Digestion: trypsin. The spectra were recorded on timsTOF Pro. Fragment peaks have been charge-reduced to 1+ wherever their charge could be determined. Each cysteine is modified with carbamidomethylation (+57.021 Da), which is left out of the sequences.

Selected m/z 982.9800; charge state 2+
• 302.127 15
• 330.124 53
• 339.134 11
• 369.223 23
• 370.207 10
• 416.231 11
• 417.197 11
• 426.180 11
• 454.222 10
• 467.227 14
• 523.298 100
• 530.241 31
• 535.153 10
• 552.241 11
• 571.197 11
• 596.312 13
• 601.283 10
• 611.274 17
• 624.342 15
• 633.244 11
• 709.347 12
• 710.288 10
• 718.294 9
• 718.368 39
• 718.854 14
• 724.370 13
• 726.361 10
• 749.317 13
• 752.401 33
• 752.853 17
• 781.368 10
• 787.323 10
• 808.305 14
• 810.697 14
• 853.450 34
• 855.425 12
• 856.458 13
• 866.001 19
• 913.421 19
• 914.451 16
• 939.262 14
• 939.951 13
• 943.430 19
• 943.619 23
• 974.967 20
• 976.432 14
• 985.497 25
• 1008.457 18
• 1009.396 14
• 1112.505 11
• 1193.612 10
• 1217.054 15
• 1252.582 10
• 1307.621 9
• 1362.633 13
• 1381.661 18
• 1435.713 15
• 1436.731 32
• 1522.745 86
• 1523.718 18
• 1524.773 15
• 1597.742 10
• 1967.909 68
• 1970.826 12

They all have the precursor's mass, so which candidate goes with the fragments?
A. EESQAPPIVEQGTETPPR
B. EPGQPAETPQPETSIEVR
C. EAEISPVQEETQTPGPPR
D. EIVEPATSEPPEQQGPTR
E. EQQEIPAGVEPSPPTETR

EAEISPVQEETQTPGPPR, candidate C.

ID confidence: 99%
Annotated peaks: y5 = 523.298, y14 = 1522.745, b3 = 330.124, y13(2+) = 718.368, y8 = 853.450, y7 = 752.401, b5 = 530.241, y3 = 369.223, y6 = 624.342, y13 = 1435.713, y13-18(2+) = 709.347, b10 = 1112.505, b7 = 726.361